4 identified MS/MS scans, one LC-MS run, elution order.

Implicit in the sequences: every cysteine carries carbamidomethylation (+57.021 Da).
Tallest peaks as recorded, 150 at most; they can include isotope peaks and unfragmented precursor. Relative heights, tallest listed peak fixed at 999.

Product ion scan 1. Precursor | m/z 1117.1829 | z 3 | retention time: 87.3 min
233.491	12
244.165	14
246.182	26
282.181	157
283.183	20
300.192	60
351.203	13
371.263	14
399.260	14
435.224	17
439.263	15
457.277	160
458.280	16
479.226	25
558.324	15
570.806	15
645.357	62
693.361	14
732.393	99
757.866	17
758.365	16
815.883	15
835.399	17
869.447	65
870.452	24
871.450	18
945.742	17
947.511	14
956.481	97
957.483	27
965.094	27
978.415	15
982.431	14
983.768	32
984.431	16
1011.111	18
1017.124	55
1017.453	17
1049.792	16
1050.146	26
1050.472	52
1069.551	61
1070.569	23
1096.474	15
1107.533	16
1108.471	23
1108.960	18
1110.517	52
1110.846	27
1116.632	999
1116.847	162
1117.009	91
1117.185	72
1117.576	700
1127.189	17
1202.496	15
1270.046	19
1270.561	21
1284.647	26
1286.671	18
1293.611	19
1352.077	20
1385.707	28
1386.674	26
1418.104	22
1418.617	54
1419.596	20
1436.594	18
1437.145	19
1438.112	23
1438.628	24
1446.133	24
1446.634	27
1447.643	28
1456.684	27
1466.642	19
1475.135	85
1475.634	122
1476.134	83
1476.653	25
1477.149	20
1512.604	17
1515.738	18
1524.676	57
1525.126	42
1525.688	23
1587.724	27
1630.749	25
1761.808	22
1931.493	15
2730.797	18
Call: VTVVGGPQ[Deamidated]AHCWYMMDETGSALSHSSTPNVK selected as M+2, 0.90
Elemental formula: C143H219N39O48S3
Order not fixed by the main ion series: V1-V3, P7-H10, M15-D16, G19-S20, P28-N29, V30-K31
Peak labels:
457.277 y4
282.181 b3-H2O
1475.634 y27²⁺ isotope
732.393 y7
956.481 y9
1475.135 y27²⁺
1476.134 y27²⁺ 2nd isotope
869.447 y8
645.357 y6
1069.551 y10
300.192 b3
1524.676 y28²⁺
1418.617 y25²⁺ isotope
1110.517 prec-H2O³⁺
1385.707 y14
957.483 y9 isotope
1110.846 prec-H2O³⁺ isotope
1456.684 b13
1446.634 b27²⁺ isotope
1587.724 b14
246.182 y2
1284.647 y13
1446.133 b27²⁺
870.452 y8 isotope
1438.112 y26-NH3²⁺
1418.104 y25²⁺
1352.077 b25²⁺
283.183 b3-H2O isotope
1466.642 y27-NH3²⁺
1293.611 b12
1437.145 b27-H2O²⁺
871.450 y8 2nd isotope
757.866 y15²⁺
435.224 y8²⁺
458.280 y4 isotope
758.365 y15²⁺ isotope
1107.533 b11
439.263 y4-H2O
570.806 y11²⁺
558.324 y5
693.361 y14²⁺
371.263 a4
399.260 b4
947.511 b10

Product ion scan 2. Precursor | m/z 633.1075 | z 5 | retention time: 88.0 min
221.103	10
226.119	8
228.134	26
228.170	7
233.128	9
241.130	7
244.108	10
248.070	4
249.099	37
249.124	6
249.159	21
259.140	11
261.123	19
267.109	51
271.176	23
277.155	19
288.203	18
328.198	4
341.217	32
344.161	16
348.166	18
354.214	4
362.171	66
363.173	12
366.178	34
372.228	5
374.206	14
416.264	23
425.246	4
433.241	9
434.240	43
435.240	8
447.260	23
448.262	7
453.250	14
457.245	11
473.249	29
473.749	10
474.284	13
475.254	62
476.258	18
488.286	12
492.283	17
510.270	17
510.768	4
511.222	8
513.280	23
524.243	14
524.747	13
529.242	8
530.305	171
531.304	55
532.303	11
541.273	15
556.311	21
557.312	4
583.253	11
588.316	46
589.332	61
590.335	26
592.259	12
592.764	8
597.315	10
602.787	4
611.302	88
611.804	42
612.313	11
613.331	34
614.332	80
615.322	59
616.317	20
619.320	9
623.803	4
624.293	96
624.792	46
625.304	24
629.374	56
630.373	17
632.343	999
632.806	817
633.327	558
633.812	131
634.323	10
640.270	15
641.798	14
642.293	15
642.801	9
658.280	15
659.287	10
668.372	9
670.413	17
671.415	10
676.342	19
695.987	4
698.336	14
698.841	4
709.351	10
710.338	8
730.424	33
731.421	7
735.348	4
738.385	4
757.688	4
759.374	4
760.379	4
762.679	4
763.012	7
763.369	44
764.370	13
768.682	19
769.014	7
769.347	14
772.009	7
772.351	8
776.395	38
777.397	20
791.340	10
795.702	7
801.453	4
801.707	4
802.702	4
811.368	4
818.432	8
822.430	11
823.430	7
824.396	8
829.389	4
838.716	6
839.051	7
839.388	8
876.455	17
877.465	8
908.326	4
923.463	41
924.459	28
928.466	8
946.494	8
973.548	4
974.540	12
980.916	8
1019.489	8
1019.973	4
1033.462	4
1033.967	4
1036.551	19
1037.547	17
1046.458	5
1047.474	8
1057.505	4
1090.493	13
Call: EHVYEPQYHVIYDDGDKGWVTVNQLR selected as M+1, 0.99
Elemental formula: C143H206N38O44
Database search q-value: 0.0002
Order not fixed by the main ion series: E1-H2, P6-Y8, Y12-D16, K17-V20, L25-R26
Peak labels:
530.305 y4
629.374 y5
531.304 y4 isotope
267.109 b2
249.099 b2-H2O
366.178 b3
730.424 y6
271.176 y2-NH3
513.280 y4-NH3
416.264 y3
288.203 y2
348.166 b3-H2O
630.373 y5 isotope
658.280 b5
640.270 b5-H2O
641.798 b10²⁺
698.336 b11²⁺
592.259 b9²⁺
532.303 y4 2nd isotope
583.253 b9-H2O²⁺
659.287 b5 isotope
529.242 b4
592.764 b9²⁺ isotope
980.916 b16²⁺
731.421 y6 isotope
1046.458 b8
698.841 b11²⁺ isotope

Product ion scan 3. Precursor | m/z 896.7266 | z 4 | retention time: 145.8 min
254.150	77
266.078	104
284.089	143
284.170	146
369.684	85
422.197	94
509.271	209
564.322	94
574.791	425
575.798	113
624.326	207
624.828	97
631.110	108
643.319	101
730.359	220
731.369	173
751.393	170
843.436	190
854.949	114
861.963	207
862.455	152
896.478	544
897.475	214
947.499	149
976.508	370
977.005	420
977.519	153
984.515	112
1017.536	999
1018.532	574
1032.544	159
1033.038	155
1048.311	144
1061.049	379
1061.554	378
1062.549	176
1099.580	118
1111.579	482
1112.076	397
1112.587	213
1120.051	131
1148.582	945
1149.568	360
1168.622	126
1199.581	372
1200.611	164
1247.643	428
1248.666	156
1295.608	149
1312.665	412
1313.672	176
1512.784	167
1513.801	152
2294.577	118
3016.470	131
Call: KGQYIADLGAMVLTGLGGNPLTVLNNQISMEVHK selected as M+2, 0.90
Elemental formula: C157H261N43O48S2
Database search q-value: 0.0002
Order not fixed by the main ion series: K1-A10, L16-G17, G18-N19, P20-L21, T22-V23, N25-Q27, M30-V32, H33-K34
Peak labels:
1017.536 b10
1148.582 b11
1018.532 b10 isotope
1111.579 y21²⁺
1247.643 b12
574.791 b11²⁺
1312.665 y11
1112.076 y21²⁺ isotope
1061.049 y20²⁺
1061.554 y20²⁺ isotope
1199.581 y10
730.359 y6
1112.587 y21²⁺ 2nd isotope
509.271 b10²⁺
861.963 y15²⁺
624.326 b12²⁺
843.436 y7
1313.672 y11 isotope
731.369 y6 isotope
751.393 b15-NH3²⁺
1512.784 y13
1032.544 y19²⁺
1033.038 y19²⁺ isotope
947.499 y17²⁺
284.170 y2
643.319 y5
624.828 b12²⁺ isotope

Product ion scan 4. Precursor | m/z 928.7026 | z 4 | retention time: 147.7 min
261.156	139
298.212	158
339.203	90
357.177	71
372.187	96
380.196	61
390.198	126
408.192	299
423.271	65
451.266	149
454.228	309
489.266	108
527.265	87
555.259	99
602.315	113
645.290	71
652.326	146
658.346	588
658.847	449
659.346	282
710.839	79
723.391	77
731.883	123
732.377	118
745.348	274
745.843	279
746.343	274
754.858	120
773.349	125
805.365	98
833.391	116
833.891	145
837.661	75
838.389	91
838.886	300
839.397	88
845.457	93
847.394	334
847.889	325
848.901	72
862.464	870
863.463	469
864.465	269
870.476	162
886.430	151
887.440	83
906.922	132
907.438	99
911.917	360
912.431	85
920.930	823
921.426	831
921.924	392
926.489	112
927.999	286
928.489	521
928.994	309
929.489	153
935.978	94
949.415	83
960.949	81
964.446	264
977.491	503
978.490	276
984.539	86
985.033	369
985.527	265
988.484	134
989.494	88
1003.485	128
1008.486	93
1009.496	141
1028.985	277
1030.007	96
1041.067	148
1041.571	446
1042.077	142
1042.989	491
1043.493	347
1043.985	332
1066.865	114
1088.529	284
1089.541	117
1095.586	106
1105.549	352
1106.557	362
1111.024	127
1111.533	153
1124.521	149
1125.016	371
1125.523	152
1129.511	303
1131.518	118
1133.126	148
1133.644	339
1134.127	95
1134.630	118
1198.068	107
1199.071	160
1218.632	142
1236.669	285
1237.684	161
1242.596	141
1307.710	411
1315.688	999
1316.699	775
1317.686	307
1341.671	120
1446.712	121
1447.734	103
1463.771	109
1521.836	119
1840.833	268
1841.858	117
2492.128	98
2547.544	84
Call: ISIHPDTHSPGMFSWFPFYFPIQDPLYVEGGK selected as M+2, 0.99
Elemental formula: C179H245N39O46S
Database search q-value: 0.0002
Order not fixed by the main ion series: I1-H4, P5-S9, P10-F13, S14-W15, P17-F18, P25-L26, G30-K32
Peak labels:
1315.688 y12
862.464 y8
921.426 b16²⁺ isotope
920.930 b16²⁺
1316.699 y12 isotope
658.346 y12²⁺
977.491 y9
1042.989 b18²⁺
863.463 y8 isotope
658.847 y12²⁺ isotope
921.924 b16²⁺ 2nd isotope
1125.016 b19²⁺ isotope
1106.557 y10 isotope
911.917 b16-H2O²⁺
1105.549 y10
1043.493 b18²⁺ isotope
847.394 b15²⁺
847.889 b15²⁺ isotope
454.228 internal PIQD
838.886 b15-H2O²⁺ isotope
408.192 internal PFY
1088.529 y10-NH3
659.346 y12²⁺ 2nd isotope
978.490 y9 isotope
745.348 b14-H2O²⁺
864.465 y8 2nd isotope
1840.833 b16
1125.523 b19²⁺ 2nd isotope
451.266 b4
1124.521 b19²⁺
652.326 y6
1218.632 y11
261.156 y3
988.484 b9
390.198 y4
731.883 y13²⁺
1089.541 y10-NH3 isotope
602.315 internal PLYVE
489.266 y5
1198.068 b20²⁺
555.259 internal FPFY
2492.128 b21
372.187 y4-H2O
838.389 b15-H2O²⁺
339.203 internal PIQ
989.494 b9 isotope
710.839 b13²⁺
357.177 internal IQD
423.271 a4

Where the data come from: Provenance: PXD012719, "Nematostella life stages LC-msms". Biological source: Nematostella vectensis. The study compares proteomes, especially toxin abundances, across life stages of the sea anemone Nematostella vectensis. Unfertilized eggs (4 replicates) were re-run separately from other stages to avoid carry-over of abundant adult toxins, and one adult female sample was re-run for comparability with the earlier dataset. Digestion: trypsin. Fragmentation was carried out by HCD, with Q Exactive as the instrument.